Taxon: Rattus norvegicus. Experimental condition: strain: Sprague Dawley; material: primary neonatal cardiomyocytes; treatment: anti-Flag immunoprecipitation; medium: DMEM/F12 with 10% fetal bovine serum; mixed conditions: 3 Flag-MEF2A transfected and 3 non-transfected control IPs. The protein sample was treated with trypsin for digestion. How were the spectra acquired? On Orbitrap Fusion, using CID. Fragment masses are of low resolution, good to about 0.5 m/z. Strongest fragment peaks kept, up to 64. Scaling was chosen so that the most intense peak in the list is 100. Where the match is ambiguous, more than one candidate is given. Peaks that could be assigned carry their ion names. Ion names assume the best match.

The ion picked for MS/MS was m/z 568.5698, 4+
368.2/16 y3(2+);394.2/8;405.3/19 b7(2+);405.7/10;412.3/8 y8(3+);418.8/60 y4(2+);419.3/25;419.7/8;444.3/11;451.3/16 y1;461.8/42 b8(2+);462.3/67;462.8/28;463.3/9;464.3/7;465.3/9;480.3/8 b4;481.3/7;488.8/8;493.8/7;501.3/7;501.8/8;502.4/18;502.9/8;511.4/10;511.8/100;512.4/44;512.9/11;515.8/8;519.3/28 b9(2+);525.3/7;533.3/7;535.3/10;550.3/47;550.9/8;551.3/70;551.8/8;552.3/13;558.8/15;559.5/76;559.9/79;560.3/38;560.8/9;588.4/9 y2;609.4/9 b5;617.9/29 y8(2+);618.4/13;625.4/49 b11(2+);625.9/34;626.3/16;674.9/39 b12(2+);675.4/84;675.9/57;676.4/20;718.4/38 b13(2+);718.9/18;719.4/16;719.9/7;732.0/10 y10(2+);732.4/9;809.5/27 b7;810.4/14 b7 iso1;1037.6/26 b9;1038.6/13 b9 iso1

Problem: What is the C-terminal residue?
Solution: Residue: lysine (K).

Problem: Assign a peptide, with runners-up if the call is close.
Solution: [+42.0106]-ARPLEEALDVIVSTFHK[+304.2054] (prob. 99%)

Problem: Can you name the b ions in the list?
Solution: b4, b5, b7, b8, b9, b11, b12 and b13.